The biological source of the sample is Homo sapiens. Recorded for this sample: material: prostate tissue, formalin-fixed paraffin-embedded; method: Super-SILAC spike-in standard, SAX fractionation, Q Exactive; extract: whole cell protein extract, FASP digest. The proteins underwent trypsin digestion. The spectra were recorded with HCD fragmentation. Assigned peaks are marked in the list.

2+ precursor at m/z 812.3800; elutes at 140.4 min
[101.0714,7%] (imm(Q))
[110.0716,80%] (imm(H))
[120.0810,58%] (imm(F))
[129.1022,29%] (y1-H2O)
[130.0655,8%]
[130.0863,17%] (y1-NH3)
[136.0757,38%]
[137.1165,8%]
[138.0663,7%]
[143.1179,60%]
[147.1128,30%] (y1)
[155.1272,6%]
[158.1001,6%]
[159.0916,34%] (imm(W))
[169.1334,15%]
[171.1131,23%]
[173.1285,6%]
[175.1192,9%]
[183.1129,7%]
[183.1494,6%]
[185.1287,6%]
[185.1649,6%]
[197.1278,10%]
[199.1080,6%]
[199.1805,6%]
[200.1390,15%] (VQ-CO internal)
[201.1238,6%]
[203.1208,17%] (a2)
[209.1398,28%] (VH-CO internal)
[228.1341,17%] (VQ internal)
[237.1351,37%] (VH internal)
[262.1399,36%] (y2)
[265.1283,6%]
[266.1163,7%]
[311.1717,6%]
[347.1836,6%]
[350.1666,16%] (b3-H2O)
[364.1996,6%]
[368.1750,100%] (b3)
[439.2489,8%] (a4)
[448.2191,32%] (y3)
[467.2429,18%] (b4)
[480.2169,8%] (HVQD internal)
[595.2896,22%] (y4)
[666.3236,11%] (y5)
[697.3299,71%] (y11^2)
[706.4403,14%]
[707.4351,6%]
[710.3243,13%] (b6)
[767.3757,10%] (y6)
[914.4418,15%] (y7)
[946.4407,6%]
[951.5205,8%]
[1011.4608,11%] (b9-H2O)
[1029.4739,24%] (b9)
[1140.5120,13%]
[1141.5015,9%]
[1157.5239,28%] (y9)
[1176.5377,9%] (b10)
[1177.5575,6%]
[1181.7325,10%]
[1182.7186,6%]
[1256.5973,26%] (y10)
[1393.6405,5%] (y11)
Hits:
1. MVHVQDFTAFWDK [high, 99%]
PTMs: none | Monoisotopic mass: 1622.7551 Da | Precursor mass error: -6.0 ppm | Bond coverage: 10 of 12 | Protein: ATP-binding cassette sub-family C member 4 (ABCC4, O15439) | Protein positions: 409-421 | Taxon: Homo sapiens | Neutral mass: 1622.745 Da | Order taken from the database: M1-V2, Q5-D6